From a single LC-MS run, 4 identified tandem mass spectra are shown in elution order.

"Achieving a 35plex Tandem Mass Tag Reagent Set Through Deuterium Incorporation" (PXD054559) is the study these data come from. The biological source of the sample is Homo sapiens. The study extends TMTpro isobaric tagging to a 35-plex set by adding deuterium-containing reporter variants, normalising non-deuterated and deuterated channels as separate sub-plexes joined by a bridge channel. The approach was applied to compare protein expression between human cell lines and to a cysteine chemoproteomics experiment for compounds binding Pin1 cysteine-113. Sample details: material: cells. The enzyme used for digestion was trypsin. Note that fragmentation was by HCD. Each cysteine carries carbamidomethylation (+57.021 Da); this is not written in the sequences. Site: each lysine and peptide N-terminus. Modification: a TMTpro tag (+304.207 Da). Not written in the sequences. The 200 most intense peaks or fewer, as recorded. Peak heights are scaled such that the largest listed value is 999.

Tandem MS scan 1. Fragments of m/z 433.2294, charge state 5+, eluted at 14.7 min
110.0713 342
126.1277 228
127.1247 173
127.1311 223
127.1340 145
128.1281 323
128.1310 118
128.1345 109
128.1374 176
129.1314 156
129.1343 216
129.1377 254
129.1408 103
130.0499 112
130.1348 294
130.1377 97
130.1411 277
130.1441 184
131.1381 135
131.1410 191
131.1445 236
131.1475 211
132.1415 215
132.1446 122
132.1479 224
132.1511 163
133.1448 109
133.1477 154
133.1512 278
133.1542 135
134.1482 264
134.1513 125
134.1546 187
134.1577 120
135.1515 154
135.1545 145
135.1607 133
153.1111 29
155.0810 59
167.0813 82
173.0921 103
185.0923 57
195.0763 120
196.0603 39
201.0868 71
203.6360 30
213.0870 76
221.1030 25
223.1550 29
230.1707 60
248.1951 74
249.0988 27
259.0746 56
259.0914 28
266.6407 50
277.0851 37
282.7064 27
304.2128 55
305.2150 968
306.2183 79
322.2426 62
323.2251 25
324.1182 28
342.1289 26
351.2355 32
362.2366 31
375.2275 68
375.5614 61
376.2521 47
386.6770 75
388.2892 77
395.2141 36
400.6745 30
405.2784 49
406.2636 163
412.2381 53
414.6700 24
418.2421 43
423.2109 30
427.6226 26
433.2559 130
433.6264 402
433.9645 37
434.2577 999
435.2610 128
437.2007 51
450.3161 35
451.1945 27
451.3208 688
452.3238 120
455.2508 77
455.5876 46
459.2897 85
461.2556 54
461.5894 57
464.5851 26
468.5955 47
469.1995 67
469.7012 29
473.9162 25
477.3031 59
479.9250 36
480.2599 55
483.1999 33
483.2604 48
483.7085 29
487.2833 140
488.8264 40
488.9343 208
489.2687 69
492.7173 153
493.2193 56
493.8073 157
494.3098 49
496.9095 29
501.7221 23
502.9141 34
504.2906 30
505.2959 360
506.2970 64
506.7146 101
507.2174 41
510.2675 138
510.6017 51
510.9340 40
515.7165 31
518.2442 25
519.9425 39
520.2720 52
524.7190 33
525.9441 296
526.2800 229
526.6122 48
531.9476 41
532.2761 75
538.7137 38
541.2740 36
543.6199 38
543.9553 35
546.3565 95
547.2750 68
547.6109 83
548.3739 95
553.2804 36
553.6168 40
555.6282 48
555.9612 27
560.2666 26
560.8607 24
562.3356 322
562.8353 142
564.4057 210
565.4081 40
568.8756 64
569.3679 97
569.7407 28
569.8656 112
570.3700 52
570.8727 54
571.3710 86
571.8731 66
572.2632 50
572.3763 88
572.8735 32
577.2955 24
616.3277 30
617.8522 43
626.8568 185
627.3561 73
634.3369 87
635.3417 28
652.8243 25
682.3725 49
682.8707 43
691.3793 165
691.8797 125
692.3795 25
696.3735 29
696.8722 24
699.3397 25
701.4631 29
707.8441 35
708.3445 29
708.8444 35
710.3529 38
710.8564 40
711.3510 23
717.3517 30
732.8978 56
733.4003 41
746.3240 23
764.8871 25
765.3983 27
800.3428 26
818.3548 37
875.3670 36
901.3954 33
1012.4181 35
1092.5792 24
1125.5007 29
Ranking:
* EAEM[Oxidation]EEHREHIK - 99%
Elemental formula: C79[13C]14H150N22[15N]4O30S
Theoretical neutral mass: 2161.1083 Da
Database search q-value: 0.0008
Observed mass: 2161.111 Da
Residues the ladder does not order: E1-A2, R8-E9
Marked peaks: 110.07 is H immonium | 126.13 is reporter | 127.12 is reporter | 127.13 is reporter | 127.13 is reporter | 128.13 is reporter | 128.13 is reporter | 128.13 is reporter | 128.14 is reporter | 129.13 is reporter | 129.13 is reporter | 129.14 is reporter | 129.14 is reporter | 130.13 is reporter | 130.14 is reporter | 130.14 is reporter | 130.14 is reporter | 131.14 is reporter | 131.14 is reporter | 131.14 is reporter | 131.15 is reporter | 132.14 is reporter | 132.14 is reporter | 132.15 is reporter | 132.15 is reporter | 133.14 is reporter | 133.15 is reporter | 133.15 is reporter | 133.15 is reporter | 134.15 is reporter | 134.15 is reporter | 134.15 is reporter | 134.16 is reporter | 135.15 is reporter | 135.15 is reporter | 135.16 is reporter | 282.71 is y2++ | 305.22 is intact tag | 306.22 is intact tag M+1 | 351.24 is y3++ | 375.23 is y6+++ | 375.56 is y6+++ M+1 | 406.26 is a1+ | 418.24 is y7+++ | 423.21 is EHR internal | 451.32 is y1+ | 452.32 is y1+ M+1 | 461.26 is y8+++ | 461.59 is y8+++ M+1 | 477.30 is a2+ | 487.28 is b2-H2O+ | 493.81 is y5++ | 494.31 is y5++ M+1 | 505.30 is b2+ | 506.30 is b2+ M+1 | 510.27 is y9+++ | 510.60 is y9+++ M+1 | 510.93 is y9+++ M+2 | 553.28 is y10+++ | 553.62 is y10+++ M+1 | 560.27 is HREH internal | 562.34 is y6++ | 562.84 is y6++ M+1 | 564.41 is y2+ | 565.41 is y2+ M+1 | 616.33 is b3-H2O+ | 617.85 is y7-H2O++ | 626.86 is y7++ | 627.36 is y7++ M+1 | 634.34 is b3+ | 635.34 is b3+ M+1 | 682.37 is y8-H2O++ | 682.87 is y8-H2O++ M+1 | 691.38 is y8++ | 691.88 is y8++ M+1 | 692.38 is y8++ M+2 | 701.46 is y3+

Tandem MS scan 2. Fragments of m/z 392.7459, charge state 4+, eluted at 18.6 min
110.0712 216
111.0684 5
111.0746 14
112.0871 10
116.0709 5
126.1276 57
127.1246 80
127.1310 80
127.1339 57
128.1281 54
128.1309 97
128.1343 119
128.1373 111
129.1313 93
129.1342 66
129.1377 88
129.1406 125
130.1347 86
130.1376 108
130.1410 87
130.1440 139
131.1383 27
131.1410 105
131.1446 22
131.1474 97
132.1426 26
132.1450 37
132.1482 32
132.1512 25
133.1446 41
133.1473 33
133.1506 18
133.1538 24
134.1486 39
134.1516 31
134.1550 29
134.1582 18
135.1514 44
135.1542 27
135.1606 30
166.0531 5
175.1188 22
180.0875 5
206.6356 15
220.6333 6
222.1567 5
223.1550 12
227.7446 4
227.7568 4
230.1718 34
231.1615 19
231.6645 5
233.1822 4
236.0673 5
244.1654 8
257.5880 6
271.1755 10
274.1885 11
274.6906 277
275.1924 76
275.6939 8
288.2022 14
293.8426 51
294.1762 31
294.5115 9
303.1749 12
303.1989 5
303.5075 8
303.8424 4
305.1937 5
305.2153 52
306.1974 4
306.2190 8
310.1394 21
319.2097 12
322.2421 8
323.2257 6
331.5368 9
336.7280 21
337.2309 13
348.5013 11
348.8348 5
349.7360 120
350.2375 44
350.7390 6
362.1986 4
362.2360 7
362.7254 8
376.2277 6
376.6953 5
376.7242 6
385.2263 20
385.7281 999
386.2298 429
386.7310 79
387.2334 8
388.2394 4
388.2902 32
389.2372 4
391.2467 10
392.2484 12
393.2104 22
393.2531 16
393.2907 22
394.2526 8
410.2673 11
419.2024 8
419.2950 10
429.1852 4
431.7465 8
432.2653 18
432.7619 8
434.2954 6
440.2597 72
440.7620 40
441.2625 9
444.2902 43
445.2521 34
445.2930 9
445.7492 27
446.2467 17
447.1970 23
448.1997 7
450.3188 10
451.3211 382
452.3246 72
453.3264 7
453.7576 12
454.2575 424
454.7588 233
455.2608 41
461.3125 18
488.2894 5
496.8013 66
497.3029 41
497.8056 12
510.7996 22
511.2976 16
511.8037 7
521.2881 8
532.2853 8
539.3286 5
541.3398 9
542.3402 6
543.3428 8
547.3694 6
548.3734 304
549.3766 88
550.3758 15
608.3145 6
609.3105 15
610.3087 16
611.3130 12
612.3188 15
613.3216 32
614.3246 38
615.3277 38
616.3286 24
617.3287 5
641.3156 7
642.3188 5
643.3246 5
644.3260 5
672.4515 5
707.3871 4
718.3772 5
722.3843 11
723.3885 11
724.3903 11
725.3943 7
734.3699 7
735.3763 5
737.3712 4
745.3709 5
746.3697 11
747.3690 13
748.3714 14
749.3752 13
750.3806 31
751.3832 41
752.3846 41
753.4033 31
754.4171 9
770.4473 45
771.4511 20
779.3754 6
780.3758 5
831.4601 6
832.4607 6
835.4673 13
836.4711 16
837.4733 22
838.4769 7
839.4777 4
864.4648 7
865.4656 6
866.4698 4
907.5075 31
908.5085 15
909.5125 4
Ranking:
* RPPDHIPK - 95%
Elemental formula: C59[13C]14H120N16[15N]4O17
Theoretical neutral mass: 1566.9491 Da
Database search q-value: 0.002
Observed mass: 1566.954 Da
Residues the ladder does not order: P2-D4
Marked peaks: 110.07 is H immonium | 111.07 is H immonium M+1 | 112.09 is R-NH3 immonium | 126.13 is reporter | 127.12 is reporter | 127.13 is reporter | 127.13 is reporter | 128.13 is reporter | 128.13 is reporter | 128.13 is reporter | 128.14 is reporter | 129.13 is reporter | 129.13 is reporter | 129.14 is reporter | 129.14 is reporter | 130.13 is reporter | 130.14 is reporter | 130.14 is reporter | 130.14 is reporter | 131.14 is reporter | 131.14 is reporter | 131.14 is reporter | 131.15 is reporter | 132.14 is reporter | 132.15 is reporter | 132.15 is reporter | 132.15 is reporter | 133.14 is reporter | 133.15 is reporter | 133.15 is reporter | 133.15 is reporter | 134.15 is reporter | 134.15 is reporter | 134.16 is reporter | 134.16 is reporter | 135.15 is reporter | 135.15 is reporter | 135.16 is reporter | 231.16 is b1++ | 231.66 is b1++ M+1 | 271.18 is b2-NH3++ | 274.69 is y2++ | 275.19 is y2++ M+1 | 275.69 is y2++ M+2 | 303.17 is b5+++ | 303.51 is b5+++ M+1 | 303.84 is b5+++ M+2 | 305.22 is intact tag | 306.22 is intact tag M+1 | 310.14 is PPD internal | 319.21 is b3-H2O++ | 376.72 is b4-H2O++ | 385.73 is b4++ | 386.23 is b4++ M+1 | 386.73 is b4++ M+2 | 387.23 is b4++ M+3 | 434.30 is y1-NH3+ | 445.25 is b5-H2O++ | 447.20 is PPDH internal | 448.20 is PPDH internal M+1 | 451.32 is y1+ | 452.32 is y1+ M+1 | 453.33 is y1+ M+2 | 454.26 is b5++ | 454.76 is b5++ M+1 | 455.26 is b5++ M+2 | 461.31 is b1+ | 496.80 is y6-H2O++ | 497.30 is y6-H2O++ M+1 | 497.81 is y6-H2O++ M+2 | 510.80 is b6++ | 511.30 is b6++ M+1 | 511.80 is b6++ M+2 | 541.34 is b2-NH3+ | 542.34 is b2-NH3+ M+1 | 548.37 is y2+ | 549.38 is y2+ M+1 | 550.38 is y2+ M+2 | 770.45 is b4+ | 771.45 is b4+ M+1 | 907.51 is b5+ | 908.51 is b5+ M+1 | 909.51 is b5+ M+2

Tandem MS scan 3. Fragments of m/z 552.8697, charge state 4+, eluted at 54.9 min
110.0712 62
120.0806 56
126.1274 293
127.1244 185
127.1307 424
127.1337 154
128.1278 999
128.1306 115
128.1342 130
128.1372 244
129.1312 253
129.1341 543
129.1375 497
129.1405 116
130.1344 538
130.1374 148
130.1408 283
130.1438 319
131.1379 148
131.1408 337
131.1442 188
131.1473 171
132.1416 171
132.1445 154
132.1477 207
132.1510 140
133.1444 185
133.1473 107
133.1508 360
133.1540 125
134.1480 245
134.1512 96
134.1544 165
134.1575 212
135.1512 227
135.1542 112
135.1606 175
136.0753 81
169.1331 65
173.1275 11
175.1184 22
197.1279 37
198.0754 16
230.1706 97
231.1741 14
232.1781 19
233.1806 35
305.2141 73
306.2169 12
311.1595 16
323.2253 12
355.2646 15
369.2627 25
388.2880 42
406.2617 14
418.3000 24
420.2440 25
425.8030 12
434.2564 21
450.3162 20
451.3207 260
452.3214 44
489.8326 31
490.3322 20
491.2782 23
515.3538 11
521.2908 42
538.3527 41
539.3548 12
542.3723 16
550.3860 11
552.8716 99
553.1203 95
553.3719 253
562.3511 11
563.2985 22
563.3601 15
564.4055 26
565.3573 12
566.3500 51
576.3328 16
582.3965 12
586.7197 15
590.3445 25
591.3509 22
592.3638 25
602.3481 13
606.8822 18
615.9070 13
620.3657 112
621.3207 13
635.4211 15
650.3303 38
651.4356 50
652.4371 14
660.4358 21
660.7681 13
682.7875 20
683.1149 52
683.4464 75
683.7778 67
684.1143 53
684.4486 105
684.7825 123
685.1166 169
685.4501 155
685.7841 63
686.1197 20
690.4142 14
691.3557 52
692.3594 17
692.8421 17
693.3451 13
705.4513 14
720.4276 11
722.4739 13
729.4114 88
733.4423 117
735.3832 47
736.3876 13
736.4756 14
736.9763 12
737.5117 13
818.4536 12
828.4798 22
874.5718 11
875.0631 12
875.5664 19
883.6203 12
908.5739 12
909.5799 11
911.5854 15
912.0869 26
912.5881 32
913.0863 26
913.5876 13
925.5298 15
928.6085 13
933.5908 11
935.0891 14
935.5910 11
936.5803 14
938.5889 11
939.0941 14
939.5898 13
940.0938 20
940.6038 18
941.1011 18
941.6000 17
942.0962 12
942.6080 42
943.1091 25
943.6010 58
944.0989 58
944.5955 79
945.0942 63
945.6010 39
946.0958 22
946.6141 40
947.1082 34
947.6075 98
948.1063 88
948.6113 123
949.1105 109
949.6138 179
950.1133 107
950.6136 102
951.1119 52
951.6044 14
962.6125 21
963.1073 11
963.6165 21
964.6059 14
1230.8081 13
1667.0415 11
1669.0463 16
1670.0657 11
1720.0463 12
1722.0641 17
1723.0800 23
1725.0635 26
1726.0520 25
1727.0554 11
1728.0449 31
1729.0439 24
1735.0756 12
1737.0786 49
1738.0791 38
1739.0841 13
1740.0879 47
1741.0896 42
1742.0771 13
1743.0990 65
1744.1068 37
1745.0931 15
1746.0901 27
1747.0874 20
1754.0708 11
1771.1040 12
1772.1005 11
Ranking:
* KLQFSLKK - 90%
Elemental formula: C79[13C]28H182N16[15N]8O23
Theoretical neutral mass: 2207.4512 Da
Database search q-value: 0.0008
Observed mass: 2207.450 Da
Residues the ladder does not order: none
Marked peaks: 120.08 is F immonium | 126.13 is reporter | 127.12 is reporter | 127.13 is reporter | 127.13 is reporter | 128.13 is reporter | 128.13 is reporter | 128.13 is reporter | 128.14 is reporter | 129.13 is reporter | 129.13 is reporter | 129.14 is reporter | 129.14 is reporter | 130.13 is reporter | 130.14 is reporter | 130.14 is reporter | 130.14 is reporter | 131.14 is reporter | 131.14 is reporter | 131.14 is reporter | 131.15 is reporter | 132.14 is reporter | 132.14 is reporter | 132.15 is reporter | 132.15 is reporter | 133.14 is reporter | 133.15 is reporter | 133.15 is reporter | 133.15 is reporter | 134.15 is reporter | 134.15 is reporter | 134.15 is reporter | 134.16 is reporter | 135.15 is reporter | 135.15 is reporter | 135.16 is reporter | 305.21 is intact tag | 306.22 is intact tag M+1 | 369.26 is b1++ | 425.80 is b2++ | 451.32 is y1+ | 452.32 is y1+ M+1 | 489.83 is b3++ | 490.33 is b3++ M+1 | 542.37 is y4++ | 552.87 is prec++++ | 553.12 is prec++++ M+1 | 586.72 is b7+++ | 606.88 is b5++ | 615.91 is y5++ | 736.48 is y7++ | 736.98 is y7++ M+1 | 737.51 is b1+ | 883.62 is y2+ | 1230.81 is y5+

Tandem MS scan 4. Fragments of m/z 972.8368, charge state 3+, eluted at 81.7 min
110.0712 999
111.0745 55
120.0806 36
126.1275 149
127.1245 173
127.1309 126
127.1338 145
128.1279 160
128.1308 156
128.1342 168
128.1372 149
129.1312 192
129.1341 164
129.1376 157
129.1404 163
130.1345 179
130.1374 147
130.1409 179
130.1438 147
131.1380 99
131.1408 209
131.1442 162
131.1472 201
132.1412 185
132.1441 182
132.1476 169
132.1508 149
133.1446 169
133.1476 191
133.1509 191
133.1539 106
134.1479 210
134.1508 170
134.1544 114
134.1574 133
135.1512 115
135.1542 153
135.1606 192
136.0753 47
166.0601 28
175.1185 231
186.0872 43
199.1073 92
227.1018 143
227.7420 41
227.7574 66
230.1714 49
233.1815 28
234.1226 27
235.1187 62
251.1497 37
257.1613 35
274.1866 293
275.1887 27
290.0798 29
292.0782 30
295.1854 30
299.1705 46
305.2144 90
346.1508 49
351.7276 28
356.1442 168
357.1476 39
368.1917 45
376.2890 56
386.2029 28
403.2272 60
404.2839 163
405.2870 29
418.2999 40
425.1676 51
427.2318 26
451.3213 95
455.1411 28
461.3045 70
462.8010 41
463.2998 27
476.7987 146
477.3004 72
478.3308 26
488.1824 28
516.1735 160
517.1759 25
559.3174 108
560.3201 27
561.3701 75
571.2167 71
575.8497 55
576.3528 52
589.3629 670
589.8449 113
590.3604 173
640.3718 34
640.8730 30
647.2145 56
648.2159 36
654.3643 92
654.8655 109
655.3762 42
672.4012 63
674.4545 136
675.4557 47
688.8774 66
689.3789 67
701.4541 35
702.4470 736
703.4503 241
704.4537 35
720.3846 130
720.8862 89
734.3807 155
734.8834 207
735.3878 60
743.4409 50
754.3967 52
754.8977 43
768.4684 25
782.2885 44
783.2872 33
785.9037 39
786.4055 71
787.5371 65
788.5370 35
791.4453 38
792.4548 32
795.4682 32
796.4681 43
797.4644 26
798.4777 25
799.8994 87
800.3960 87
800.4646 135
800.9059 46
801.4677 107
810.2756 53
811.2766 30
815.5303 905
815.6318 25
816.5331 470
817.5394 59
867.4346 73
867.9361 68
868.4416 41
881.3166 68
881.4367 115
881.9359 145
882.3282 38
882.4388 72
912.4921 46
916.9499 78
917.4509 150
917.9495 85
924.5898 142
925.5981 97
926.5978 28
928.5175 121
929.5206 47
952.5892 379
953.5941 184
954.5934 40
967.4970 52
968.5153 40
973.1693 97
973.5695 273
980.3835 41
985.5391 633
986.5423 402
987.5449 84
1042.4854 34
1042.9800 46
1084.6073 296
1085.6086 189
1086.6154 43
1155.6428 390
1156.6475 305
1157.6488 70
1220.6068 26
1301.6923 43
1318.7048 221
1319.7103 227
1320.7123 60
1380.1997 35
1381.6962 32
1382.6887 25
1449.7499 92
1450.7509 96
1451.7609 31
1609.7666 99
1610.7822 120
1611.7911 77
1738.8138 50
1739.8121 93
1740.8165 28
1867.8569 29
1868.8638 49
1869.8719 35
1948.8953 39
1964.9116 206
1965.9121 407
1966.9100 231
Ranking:
* VGQILHPEECMYAVGQGALGVEVR - 99%
Elemental formula: C121[13C]7H207N33[15N]2O38S2
Theoretical neutral mass: 2915.4958 Da
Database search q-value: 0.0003
Observed mass: 2915.489 Da
Residues the ladder does not order: G20-V21
Marked peaks: 110.07 is H immonium | 111.07 is H immonium M+1 | 126.13 is reporter | 127.12 is reporter | 127.13 is reporter | 127.13 is reporter | 128.13 is reporter | 128.13 is reporter | 128.13 is reporter | 128.14 is reporter | 129.13 is reporter | 129.13 is reporter | 129.14 is reporter | 129.14 is reporter | 130.13 is reporter | 130.14 is reporter | 130.14 is reporter | 130.14 is reporter | 131.14 is reporter | 131.14 is reporter | 131.14 is reporter | 131.15 is reporter | 132.14 is reporter | 132.14 is reporter | 132.15 is reporter | 132.15 is reporter | 133.14 is reporter | 133.15 is reporter | 133.15 is reporter | 133.15 is reporter | 134.15 is reporter | 134.15 is reporter | 134.15 is reporter | 134.16 is reporter | 135.15 is reporter | 135.15 is reporter | 135.16 is reporter | 136.08 is Y immonium | 175.12 is y1+ | 186.09 is GQ internal | 199.11 is PE-CO internal | 227.10 is PE internal | 235.12 is HP internal | 251.15 is LH internal | 257.16 is y2-NH3+ | 274.19 is y2+ | 275.19 is y2+ M+1 | 290.08 is EC internal | 292.08 is CM internal | 299.17 is GQI internal | 305.21 is intact tag | 356.14 is PEE internal | 357.15 is PEE internal M+1 | 376.29 is a1+ | 386.20 is y3-NH3+ | 403.23 is y3+ | 404.28 is b1+ | 405.29 is b1+ M+1 | 455.14 is CMY internal | 461.30 is b2+ | 476.80 is b6++ | 477.30 is b6++ M+1 | 516.17 is PEEC internal | 517.18 is PEEC internal M+1 | 559.32 is y5+ | 560.32 is y5+ M+1 | 561.37 is a3+ | 589.36 is b3+ | 589.84 is b8++ | 647.21 is PEECM internal | 648.22 is PEECM internal M+1 | 654.36 is b9++ | 654.87 is b9++ M+1 | 655.38 is y6-NH3+ | 672.40 is y6+ | 674.45 is a4+ | 675.46 is a4+ M+1 | 702.45 is b4+ | 703.45 is b4+ M+1 | 704.45 is b4+ M+2 | 734.38 is b10++ | 734.88 is b10++ M+1 | 735.39 is b10++ M+2 | 743.44 is y7+ | 787.54 is a5+ | 788.54 is a5+ M+1 | 799.90 is b11++ | 800.40 is b11++ M+1 | 800.46 is y8+ | 801.47 is y8+ M+1 | 810.28 is PEECMY internal | 811.28 is PEECMY internal M+1 | 815.53 is b5+ | 816.53 is b5+ M+1 | 817.54 is b5+ M+2 | 881.44 is b12++ | 881.94 is b12++ M+1 | 882.44 is b12++ M+2 | 916.95 is b13++ | 917.45 is b13++ M+1 | 917.95 is b13++ M+2 | 924.59 is a6+ | 925.60 is a6+ M+1 | 926.60 is a6+ M+2 | 928.52 is y9+ | 929.52 is y9+ M+1 | 952.59 is b6+ | 953.59 is b6+ M+1 | 954.59 is b6+ M+2 | 968.52 is y10-NH3+ | 985.54 is y10+ | 986.54 is y10+ M+1 | 987.54 is y10+ M+2 | 1042.49 is y19-H2O++ | 1042.98 is y19-H2O++ M+1 | 1084.61 is y11+ | 1085.61 is y11+ M+1 | 1086.62 is y11+ M+2 | 1155.64 is y12+ | 1156.65 is y12+ M+1 | 1157.65 is y12+ M+2 | 1301.69 is y13-NH3+ | 1318.70 is y13+ | 1319.71 is y13+ M+1 | 1320.71 is y13+ M+2 | 1449.75 is y14+ | 1450.75 is y14+ M+1 | 1451.76 is y14+ M+2 | 1609.77 is y15+ | 1610.78 is y15+ M+1 | 1611.79 is y15+ M+2 | 1738.81 is y16+ | 1739.81 is y16+ M+1 | 1740.82 is y16+ M+2 | 1867.86 is y17+ | 1868.86 is y17+ M+1 | 1869.87 is y17+ M+2 | 1964.91 is y18+ | 1965.91 is y18+ M+1 | 1966.91 is y18+ M+2